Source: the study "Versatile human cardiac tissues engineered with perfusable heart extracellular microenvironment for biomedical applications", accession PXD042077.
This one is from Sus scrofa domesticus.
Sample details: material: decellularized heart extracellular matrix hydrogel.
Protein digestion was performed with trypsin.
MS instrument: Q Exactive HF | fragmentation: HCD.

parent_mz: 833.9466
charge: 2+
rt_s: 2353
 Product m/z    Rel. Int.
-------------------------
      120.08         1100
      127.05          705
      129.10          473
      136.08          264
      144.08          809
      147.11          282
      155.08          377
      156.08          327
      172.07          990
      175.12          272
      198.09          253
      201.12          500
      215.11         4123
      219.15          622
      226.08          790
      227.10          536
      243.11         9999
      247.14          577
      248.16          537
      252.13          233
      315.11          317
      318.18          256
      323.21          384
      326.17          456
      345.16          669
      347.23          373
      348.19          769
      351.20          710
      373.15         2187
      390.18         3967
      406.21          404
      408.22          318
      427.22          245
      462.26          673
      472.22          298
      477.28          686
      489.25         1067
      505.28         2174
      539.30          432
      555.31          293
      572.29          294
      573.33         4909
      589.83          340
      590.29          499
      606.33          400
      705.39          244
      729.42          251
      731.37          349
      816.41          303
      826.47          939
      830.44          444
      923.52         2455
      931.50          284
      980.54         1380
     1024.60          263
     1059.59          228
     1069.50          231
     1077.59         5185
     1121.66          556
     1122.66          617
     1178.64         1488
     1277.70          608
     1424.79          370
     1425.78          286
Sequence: [+57.0215]-NAFVTPGPPGVPEVTK
How sure: likely, 70%
Close rivals: other [long shot, 30%]
Observed mass: 1665.879 Da
Fragment assignments: immonium F at 120.08, y1-H2O at 129.10, a1 at 144.08, y1 at 147.11, int. PG at 155.08, b1 at 172.07, int. VT at 201.12, a2 at 215.11, int. FV-CO at 219.15, b2-NH3 at 226.08, int. PE at 227.10, b2 at 243.11, int. FV at 247.14, y2 at 248.16, int. PGP at 252.13, int. AFV at 318.18, int. VPE at 326.17, y3 at 347.23, int. FVT at 348.19, int. PPGV at 351.20, b3-NH3 at 373.15, b3 at 390.18, int. PGPPG at 406.21, int. PEVT at 427.22, y9^2+ at 462.26, b4-NH3 at 472.22, b4 at 489.25, int. PGPPGV at 505.28, y11^2+ at 539.30, y5-H2O at 555.31, b5-H2O at 572.29, y5 at 573.33, y12^2+ at 589.83, b5 at 590.29, y7 at 729.42, y8 at 826.47, y9 at 923.52, y10 at 980.54, y11-H2O at 1059.59, y11 at 1077.59, y12 at 1178.64, y13 at 1277.70, y14 at 1424.79